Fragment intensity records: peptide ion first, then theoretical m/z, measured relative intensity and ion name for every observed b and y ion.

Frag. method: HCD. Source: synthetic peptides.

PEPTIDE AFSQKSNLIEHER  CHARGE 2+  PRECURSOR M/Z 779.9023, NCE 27
175.119	20	y1
219.113	30	b2
306.145	10	b3
434.203	13	b4
441.220	34	y3
563.304	27	y9^2
570.263	35	y4
627.333	13	y10^2
649.330	12	b6
670.849	100	y11^2
683.347	17	y5
744.384	25	y12^2
876.457	10	b8
910.474	24	y7
997.506	97	y8
1118.584	10	b10
1125.601	47	y9

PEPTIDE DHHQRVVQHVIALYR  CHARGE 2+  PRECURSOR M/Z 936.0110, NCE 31
175.119	8	y1
253.093	2	b2
338.182	1	y2
390.152	2	b3
451.266	1	y3
522.303	2	y4
569.287	4	b9^2
618.821	5	b10^2
635.388	1	y5
675.363	3	b11^2
710.881	6	b12^2
741.439	1	y12^2
767.423	3	b13^2
809.968	4	y13^2
848.955	2	b14^2
871.515	2	y7
878.497	100	y14^2
1098.642	2	y9
1197.710	3	y10

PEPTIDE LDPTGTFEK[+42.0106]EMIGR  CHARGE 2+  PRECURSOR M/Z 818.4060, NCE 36
175.119	22	y1
229.118	11	b2
232.140	35	y2
345.224	16	y3
476.265	32	y4
605.308	39	y5
704.350	9	y12^2
775.413	61	y6
904.456	52	y7
1051.524	64	y8
1152.572	30	y9
1209.593	100	y10
1310.641	52	y11
1407.694	24	y12

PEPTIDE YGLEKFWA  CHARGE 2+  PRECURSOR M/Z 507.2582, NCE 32
221.092	100	b2
276.134	24	y2
397.216	12	y6^2
423.203	16	y3
462.734	10	b7^2
463.219	17	b4
551.298	43	y4
680.340	47	y5
738.382	46	b6
793.424	19	y6
850.446	54	y7

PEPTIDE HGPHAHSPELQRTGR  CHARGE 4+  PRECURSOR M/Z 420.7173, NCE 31
175.119	16	y1
195.088	21	b2
215.103	20	b4^2
292.140	9	b3
319.151	13	b6^2
319.514	11	y8^3
362.667	16	b7^2
365.720	19	y6^2
394.211	20	y10^3
429.199	20	b4
430.241	7	y7^2
463.576	12	y12^3
475.715	8	b9^2
478.767	100	y8^2
495.927	8	y13^3
500.236	34	b5
514.934	17	y14^3
522.283	94	y9^2
590.813	31	y10^2
626.331	32	y11^2
694.861	9	y12^2

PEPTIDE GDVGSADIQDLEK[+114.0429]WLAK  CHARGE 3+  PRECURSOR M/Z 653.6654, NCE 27
147.113	4	y1
173.056	7	b2
218.150	9	y2
272.124	9	b3
329.146	4	b4
331.234	5	y3
416.178	1	b5
501.293	2	y7^2
517.313	8	y4
558.806	1	y8^2
622.835	3	y9^2
679.377	7	y10^2
736.891	10	y11^2
759.451	8	y5
772.409	16	y12^2
815.925	24	y13^2
844.436	100	y14^2
888.494	10	y6
893.970	14	y15^2
1001.578	5	y7
1116.605	12	y8
1244.663	12	y9

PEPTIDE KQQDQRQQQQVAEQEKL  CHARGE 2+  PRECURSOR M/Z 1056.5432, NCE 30
260.197	14	y2
389.239	7	y3
500.246	48	b4
517.298	21	y4
646.341	16	y5
698.358	10	b11^2
717.378	28	y6
733.877	6	b12^2
784.406	8	b6
798.398	18	b13^2
806.924	15	y13^2
816.446	10	y7
862.427	34	b14^2
912.465	4	b7
926.948	68	b15^2
928.466	15	y15^2
944.505	5	y8
990.996	100	b16^2
992.496	18	y16^2
1040.523	9	b8
1168.582	9	b9
1296.640	7	b10
1395.709	13	b11
1466.746	6	b12
1595.788	4	b13

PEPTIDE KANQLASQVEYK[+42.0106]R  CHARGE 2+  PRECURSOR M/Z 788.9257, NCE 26
175.119	16	y1
442.241	5	b4
508.288	20	y3
555.325	20	b5
626.362	18	b6
637.330	18	y4
713.394	6	b7
736.399	7	y5
841.453	6	b8
864.457	7	y6
940.521	6	b9
951.489	57	y7
1022.527	100	y8
1069.564	18	b10
1135.611	34	y9
1232.627	6	b11
1263.669	16	y10
1377.712	18	y11
1448.749	17	y12

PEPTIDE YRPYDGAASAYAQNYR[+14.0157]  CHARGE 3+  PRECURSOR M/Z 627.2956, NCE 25
189.135	7	y1
297.653	7	y4^2
320.172	5	b2
333.172	9	y5^2
352.198	8	y2
376.672	1	b6^2
412.190	12	b7^2
414.704	28	y6^2
447.709	17	b8^2
450.222	5	y7^2
466.241	26	y3
491.225	23	b9^2
493.738	4	y8^2
526.743	23	b10^2
580.288	4	b4
594.299	72	y4
608.275	17	b11^2
643.794	11	b12^2
665.337	99	y5
695.315	7	b5
707.823	3	b13^2
752.336	10	b6
764.844	1	b14^2
780.857	3	y14^2
823.373	30	b7
828.400	100	y6
894.410	30	b8
899.437	25	y7
981.442	15	b9
986.469	22	y8
1052.480	57	b10
1057.506	3	y9
1215.543	8	b11
1286.580	3	b12

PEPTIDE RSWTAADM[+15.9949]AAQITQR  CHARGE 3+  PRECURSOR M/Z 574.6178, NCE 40
175.119	39	y1
244.140	4	b2
301.656	3	b5^2
303.178	12	y2
337.174	4	b6^2
394.688	5	b7^2
404.225	46	y3
430.220	8	b3
468.206	7	b8^2
517.309	50	y4
531.267	22	b4
602.305	48	b5
645.368	82	y5
673.342	27	b6
716.405	57	y6
787.442	33	y7
788.369	100	b7
935.404	14	b8
1006.441	5	b9
1077.478	3	b10

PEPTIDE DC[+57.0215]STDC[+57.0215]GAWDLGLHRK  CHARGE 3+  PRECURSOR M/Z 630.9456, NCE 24
147.113	2	y1
276.065	27	b2
362.235	4	y6^2
363.097	4	b3
440.273	2	y3
512.788	2	y8^2
576.817	7	y10^2
656.833	17	y11^2
714.346	19	y12^2
723.462	4	y6
764.870	29	y13^2
808.386	100	y14^2
838.489	1	y7
1024.569	1	y8

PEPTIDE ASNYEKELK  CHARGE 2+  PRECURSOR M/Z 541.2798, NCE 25
147.113	42	y1
159.076	24	b2
260.197	91	y2
273.119	16	b3
389.239	11	y3
405.224	5	y6^2
411.685	1	b7^2
436.183	8	b4
462.245	91	y7^2
505.761	100	y8^2
517.334	22	y4
565.225	11	b5
646.377	34	y5
693.320	5	b6
809.440	38	y6
822.363	65	b7
923.483	32	y7
935.447	27	b8
1010.515	4	y8

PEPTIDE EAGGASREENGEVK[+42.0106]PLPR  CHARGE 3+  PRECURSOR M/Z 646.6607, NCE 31
175.119	2	y1
201.087	5	b2
241.658	8	y4^2
272.172	10	y2
326.711	9	y5^2
376.245	3	y6^2
385.256	3	y3
482.309	100	y4
529.729	1	b11^2
652.414	30	y5
733.392	2	y12^2
751.482	26	y6
776.908	16	y13^2
812.426	6	y14^2
840.937	9	y15^2
869.448	69	y16^2
880.525	4	y7
887.385	2	b9
904.966	9	y17^2
937.547	5	y8
1001.428	1	b10
1051.589	2	y9
1058.450	2	b11
1187.492	5	b12
1286.561	9	b13

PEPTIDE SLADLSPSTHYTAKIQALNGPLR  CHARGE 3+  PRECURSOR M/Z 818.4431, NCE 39
175.119	54	y1
201.123	100	b2
288.203	5	y2
385.256	6	y3
387.187	29	b4
442.277	27	y4
556.320	19	y5
669.404	16	y6
722.917	4	y13^2
740.441	26	y7
791.447	9	y14^2
868.500	46	y8
934.013	9	y17^2
981.584	39	y9
1109.679	30	y10
1180.716	31	y11
1281.764	46	y12
1444.827	39	y13
1581.886	7	y14